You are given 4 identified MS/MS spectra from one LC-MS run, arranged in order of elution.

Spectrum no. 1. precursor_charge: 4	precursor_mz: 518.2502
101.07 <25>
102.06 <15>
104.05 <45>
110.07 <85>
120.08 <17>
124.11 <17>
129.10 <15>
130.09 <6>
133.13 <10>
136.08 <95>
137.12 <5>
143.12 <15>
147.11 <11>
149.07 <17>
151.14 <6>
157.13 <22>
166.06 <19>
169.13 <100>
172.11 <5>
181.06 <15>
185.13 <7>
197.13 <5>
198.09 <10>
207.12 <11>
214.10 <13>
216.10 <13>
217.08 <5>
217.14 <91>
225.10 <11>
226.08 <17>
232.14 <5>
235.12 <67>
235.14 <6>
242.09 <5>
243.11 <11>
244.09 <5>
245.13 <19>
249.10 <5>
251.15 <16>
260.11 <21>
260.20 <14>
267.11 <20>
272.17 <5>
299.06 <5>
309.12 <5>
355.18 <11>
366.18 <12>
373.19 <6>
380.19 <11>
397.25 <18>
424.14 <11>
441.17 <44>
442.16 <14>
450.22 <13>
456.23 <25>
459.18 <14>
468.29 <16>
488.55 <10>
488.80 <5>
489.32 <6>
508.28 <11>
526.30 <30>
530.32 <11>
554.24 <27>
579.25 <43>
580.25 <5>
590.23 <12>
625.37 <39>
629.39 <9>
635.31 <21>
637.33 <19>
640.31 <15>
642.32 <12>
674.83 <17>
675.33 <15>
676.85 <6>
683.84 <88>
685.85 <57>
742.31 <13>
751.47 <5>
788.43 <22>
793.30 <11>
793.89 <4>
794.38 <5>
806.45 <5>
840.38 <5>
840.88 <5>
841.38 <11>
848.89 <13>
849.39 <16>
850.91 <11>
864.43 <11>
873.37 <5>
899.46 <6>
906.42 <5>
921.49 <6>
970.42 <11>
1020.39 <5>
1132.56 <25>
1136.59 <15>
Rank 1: IMQNTDPHSQEYVEHLK at M+1 (fairly high, 90%)
Annotated peaks:
147.11  y1 +K
260.20  y2 +L
397.25  y3 +H
526.30  y4 +E
625.37  y5 +V
788.43  y6 +Y
1132.56  y9 +SQE
635.31  y10^2 +H
683.84  y11^2 +P
456.23  y11^3
848.89  y14^2 +NTD
245.13  b2 +IM
373.19  b3 +Q
129.10  y1-H2O
130.09  y1-NH3
508.28  y4-H2O
899.46  y7-H2O
674.83  y11-H2O^2
675.33  y11-NH3^2
840.38  y14-NH3^2
355.18  b3-H2O
217.14  a2
366.18  internal VEH
380.19  internal EHL
459.18  internal QNTD
579.25  internal PHSQE
742.31  internal PHSQEY
101.07  Imm-Q
102.06  Imm-E
104.05  Imm-M
110.07  Imm-H
136.08  Imm-Y
840.88  y14-NH3^2 13C
849.39  y14^2 13C

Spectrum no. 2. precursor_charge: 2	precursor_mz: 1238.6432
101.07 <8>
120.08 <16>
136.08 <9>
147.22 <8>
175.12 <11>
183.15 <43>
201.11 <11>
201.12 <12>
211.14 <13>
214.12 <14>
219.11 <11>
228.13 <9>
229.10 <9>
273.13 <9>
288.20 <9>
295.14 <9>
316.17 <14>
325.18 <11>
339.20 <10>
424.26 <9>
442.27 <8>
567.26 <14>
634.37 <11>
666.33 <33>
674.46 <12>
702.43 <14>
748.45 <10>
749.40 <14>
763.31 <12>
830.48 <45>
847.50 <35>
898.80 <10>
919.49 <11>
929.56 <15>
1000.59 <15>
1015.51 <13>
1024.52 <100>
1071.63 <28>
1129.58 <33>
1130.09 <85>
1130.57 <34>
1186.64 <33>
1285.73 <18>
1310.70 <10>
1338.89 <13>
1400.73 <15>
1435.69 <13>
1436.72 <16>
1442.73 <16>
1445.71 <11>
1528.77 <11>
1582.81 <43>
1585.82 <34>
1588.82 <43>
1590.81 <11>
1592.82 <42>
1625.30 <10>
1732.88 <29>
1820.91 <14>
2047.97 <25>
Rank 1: AFPLPMSFGQDVDAAVGAALVMLR (high, 99%)
Annotated peaks:
175.12  y1 +R
288.20  y2 +L
702.43  y6
830.48  y8 +GA
929.56  y9 +V
1000.59  y10 +A
1071.63  y11 +A
1186.64  y12 +D
1285.73  y13 +V
1585.82  y16 +GQD
1732.88  y17 +F
1024.52  y20^2 +PMS
1129.58  y22^2 +PL
219.11  b2 +AF
316.17  b3 +P
634.37  y13-H2O^2
1015.51  y20-H2O^2
228.13  internal AVG
101.07  Imm-Q
120.08  Imm-F
1130.09  y22^2 13C

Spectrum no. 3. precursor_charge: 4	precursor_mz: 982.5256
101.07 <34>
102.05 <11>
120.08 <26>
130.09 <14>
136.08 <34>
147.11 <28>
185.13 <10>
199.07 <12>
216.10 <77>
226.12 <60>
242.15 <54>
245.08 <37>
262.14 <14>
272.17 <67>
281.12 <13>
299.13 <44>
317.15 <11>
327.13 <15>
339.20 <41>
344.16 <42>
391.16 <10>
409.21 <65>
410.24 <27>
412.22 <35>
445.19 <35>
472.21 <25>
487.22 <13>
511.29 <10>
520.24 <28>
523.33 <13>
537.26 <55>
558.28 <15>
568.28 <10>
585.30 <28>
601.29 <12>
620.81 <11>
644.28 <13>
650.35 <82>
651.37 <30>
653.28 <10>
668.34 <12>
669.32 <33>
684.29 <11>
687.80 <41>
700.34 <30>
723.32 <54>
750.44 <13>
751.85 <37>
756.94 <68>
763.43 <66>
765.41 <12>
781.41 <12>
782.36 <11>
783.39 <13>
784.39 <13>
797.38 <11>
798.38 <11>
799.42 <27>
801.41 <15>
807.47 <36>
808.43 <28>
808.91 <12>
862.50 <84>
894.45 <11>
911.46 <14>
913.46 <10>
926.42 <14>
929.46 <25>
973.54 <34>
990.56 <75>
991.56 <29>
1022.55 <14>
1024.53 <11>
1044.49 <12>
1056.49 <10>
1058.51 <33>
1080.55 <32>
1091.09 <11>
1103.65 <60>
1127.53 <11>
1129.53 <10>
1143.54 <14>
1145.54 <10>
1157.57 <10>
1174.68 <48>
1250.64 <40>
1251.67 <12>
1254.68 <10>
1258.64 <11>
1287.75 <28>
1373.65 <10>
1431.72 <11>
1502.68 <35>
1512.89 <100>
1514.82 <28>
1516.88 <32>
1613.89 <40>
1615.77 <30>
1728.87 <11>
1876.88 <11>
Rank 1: NTTLGNSLQESLDELIQSQQITPQLALQVLLQFDK at M+1 (fairly high, 85%) / something else (very low, 15%)
Annotated peaks:
147.11  y1 +K
262.14  y2 +D
409.21  y3 +F
537.26  y4 +Q
650.35  y5 +L
763.43  y6 +L
862.50  y7 +V
990.56  y8 +Q
1103.65  y9 +L
1174.68  y10 +A
1287.75  y11 +L
1512.89  y13 +PQ
756.94  y13^2
807.47  y14^2 +T
216.10  b2 +NT
317.15  b3 +T
601.29  b6 +LGN
801.41  b8 +SL
929.46  b9 +Q
1058.51  b10 +E
1145.54  b11 +S
1258.64  b12 +L
1373.65  b13 +D
1502.68  b14 +E
1615.77  b15 +L
1728.87  b16 +I
130.09  y1-NH3
520.24  y4-NH3
973.54  y8-NH3
1091.09  y19-NH3^2
199.07  b2-NH3
299.13  b3-H2O
412.22  b4-H2O
783.39  b8-H2O
784.39  b8-NH3
911.46  b9-H2O
1127.53  b11-H2O
185.13  internal LA
226.12  internal PQ
242.15  internal LQ
245.08  internal DE
339.20  internal PQL
344.16  internal QSQ
391.16  internal QFD
410.24  internal PQLA
445.19  internal ESLD
472.21  internal QSQQ
523.33  internal PQLAL
101.07  Imm-Q
102.05  Imm-E
120.08  Imm-F

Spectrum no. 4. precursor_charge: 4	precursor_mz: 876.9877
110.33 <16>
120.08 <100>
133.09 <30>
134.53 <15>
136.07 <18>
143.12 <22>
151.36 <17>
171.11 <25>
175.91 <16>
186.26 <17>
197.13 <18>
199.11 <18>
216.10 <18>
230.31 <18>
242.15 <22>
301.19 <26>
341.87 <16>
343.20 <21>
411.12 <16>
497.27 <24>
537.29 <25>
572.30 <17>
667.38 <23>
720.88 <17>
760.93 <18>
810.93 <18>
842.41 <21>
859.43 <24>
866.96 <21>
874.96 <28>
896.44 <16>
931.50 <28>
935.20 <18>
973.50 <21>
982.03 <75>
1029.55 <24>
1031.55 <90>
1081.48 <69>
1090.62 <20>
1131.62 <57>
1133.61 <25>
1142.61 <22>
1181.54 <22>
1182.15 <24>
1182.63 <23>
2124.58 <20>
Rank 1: VAPTANIFSQITSLVTLQLLTLVGHDDQLDGPK (fairly high, 90%)
Annotated peaks:
301.19  y3 +GPK
1081.48  y10
810.93  y15^2
874.96  y16^2 +Q
931.50  y17^2 +L
982.03  y18^2 +T
1031.55  y19^2 +V
1131.62  y21^2 +SL
171.11  b2 +VA
667.38  b7
1142.61  b11
143.12  a2
199.11  internal PT
216.10  internal SQ
242.15  internal QI
343.20  internal QIT
497.27  internal PTANI
120.08  Imm-F

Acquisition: The origin of the sample is Homo sapiens. Sample details: strain: HCT116; material: cells; medium: SILAC RPMI 1640 with dialysed fetal bovine serum; method: triple SILAC, Q Exactive DDA Top12 proteome. Digestion was done with trypsin. Spectra were acquired by HCD fragmentation.